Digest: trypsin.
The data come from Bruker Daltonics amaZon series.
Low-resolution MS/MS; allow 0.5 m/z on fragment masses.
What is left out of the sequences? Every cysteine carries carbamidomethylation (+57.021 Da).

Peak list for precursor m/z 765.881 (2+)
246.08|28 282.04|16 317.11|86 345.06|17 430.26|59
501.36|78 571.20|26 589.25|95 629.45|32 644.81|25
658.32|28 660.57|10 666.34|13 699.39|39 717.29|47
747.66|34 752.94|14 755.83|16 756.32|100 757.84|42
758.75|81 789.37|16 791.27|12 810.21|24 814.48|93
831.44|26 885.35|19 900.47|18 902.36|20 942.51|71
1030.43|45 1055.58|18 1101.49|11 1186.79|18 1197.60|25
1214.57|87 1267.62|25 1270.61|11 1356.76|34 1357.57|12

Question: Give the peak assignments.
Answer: y2 at 246.08 | a3 or y3 at 317.11 | b3 at 345.06 | y4 at 430.26 | y5 at 501.36 | b5-H2O at 571.20 | b5 at 589.25 | y6 at 629.45 | y12²⁺ at 658.32 | b6-H2O at 699.39 | b6 at 717.29 | precursor-NH3²⁺ at 757.84 | y8 at 814.48 | b7 at 831.44 | b8-NH3 at 885.35 | b8 at 902.36 | y9 at 942.51 | b9 at 1030.43 | y10 at 1055.58 | b10 at 1101.49 | y11 at 1186.79 | b11-NH3 at 1197.60 | b11 at 1214.57 | b12-H2O at 1267.62 | b13 at 1356.76 | b13 isotope at 1357.57

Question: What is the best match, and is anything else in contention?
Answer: SQEMIQNAQALAAR
Match confidence: 0.99
Alternative assignments: none

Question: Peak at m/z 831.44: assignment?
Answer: What appears at m/z 831.44 is b7, namely the first 7 residues (SQEMIQN), charge 1+.

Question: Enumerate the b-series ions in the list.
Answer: b3, b5, b6, b7, b8, b9, b10, b11 and b13.

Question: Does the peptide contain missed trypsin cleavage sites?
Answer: No, none.

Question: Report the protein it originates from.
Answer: Chaperone protein ClpB (clpB, S7V3I0), residues 10 to 23.